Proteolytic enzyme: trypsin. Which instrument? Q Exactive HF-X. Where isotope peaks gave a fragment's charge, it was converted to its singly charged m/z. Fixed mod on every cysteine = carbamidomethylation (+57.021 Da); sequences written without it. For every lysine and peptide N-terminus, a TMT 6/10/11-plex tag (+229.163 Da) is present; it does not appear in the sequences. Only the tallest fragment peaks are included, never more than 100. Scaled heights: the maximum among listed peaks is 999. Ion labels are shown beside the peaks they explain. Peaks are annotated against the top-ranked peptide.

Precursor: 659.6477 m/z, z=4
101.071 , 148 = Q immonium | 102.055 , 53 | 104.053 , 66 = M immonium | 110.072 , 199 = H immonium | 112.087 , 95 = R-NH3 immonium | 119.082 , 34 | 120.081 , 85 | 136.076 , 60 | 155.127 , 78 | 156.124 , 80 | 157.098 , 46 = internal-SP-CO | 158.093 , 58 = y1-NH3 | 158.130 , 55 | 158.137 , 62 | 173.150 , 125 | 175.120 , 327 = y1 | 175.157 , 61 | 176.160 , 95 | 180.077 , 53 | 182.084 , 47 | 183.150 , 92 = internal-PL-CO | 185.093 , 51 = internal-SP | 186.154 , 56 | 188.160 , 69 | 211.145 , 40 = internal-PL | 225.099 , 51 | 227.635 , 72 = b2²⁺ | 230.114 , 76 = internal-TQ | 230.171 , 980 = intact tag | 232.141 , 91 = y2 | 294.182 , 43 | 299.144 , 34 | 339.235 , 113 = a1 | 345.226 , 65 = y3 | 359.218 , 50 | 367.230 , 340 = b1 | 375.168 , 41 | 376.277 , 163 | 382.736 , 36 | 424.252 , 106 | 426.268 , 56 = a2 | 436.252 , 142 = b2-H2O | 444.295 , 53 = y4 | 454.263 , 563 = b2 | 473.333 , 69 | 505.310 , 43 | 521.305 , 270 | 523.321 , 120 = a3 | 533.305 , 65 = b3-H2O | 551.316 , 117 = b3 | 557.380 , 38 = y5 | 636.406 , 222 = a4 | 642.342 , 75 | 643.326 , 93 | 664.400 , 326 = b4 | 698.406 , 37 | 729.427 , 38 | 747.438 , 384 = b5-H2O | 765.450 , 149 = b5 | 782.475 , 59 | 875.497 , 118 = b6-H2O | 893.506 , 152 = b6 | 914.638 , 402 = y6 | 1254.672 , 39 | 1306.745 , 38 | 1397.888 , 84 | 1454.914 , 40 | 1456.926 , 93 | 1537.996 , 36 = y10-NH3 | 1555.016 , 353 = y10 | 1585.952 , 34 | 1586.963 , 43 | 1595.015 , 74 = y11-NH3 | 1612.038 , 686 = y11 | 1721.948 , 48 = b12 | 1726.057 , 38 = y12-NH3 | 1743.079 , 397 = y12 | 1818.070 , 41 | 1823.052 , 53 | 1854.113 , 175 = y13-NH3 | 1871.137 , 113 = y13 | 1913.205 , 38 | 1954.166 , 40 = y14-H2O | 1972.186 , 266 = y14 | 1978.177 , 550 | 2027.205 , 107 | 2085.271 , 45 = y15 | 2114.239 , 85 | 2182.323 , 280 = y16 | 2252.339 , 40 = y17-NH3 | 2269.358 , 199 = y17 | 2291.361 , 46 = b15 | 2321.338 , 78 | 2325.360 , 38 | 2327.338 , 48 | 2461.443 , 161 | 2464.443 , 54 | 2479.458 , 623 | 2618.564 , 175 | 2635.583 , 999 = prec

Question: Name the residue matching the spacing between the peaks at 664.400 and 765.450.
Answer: Gap 101.050: threonine (T), residue mass 101.048.

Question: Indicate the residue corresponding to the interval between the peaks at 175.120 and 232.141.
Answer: The spacing comes out at 57.021. That corresponds to glycine (G), residue mass 57.021.

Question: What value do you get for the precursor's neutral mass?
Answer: It is 2634.562 Da, since (m/z − 1.00728) × 4 gives that value.

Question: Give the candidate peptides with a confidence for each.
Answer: HSPLTQMGPAKDKLVIGR [0.99]